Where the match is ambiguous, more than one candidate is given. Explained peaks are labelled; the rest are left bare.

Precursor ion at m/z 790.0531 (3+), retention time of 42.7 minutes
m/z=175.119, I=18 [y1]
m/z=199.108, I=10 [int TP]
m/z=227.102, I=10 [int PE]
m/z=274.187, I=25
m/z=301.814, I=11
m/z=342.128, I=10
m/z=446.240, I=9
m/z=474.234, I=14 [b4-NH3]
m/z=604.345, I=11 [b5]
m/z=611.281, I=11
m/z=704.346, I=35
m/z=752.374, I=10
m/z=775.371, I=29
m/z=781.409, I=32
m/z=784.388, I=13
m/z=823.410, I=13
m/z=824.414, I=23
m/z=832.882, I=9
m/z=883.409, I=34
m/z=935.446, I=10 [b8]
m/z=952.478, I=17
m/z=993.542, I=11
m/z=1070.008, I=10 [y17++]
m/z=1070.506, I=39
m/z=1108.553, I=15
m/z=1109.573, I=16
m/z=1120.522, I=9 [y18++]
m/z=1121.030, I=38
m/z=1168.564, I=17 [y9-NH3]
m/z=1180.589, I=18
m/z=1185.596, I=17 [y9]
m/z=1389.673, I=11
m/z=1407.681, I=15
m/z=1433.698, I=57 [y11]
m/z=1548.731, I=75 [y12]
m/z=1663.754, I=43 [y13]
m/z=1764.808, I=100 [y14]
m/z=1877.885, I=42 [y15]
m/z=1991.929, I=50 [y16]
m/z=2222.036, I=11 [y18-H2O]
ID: KTFNITN[+0.9840]DFTPEEEEQIRR, probability 85%
Calculated mass: 2367.1343 Da | Intensity explained: 53% | Protein: E3 ubiquitin ligase complex SCF subunit (SMACR_01944, A0A8S8ZGP0)

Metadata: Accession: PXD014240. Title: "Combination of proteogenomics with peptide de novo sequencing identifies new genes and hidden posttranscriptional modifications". organism=Sordaria macrospora. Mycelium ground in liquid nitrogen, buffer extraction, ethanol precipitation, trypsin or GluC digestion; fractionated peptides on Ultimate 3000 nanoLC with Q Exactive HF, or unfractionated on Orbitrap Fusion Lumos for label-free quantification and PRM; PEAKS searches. Sample details: strain: R19027 (wild type); genotype: wild type; genome: PRJNA391581; material: mycelium; time: 7 days; medium: BMM liquid medium; method: trypsin digestion, pH 8. Cleavage enzyme: trypsin.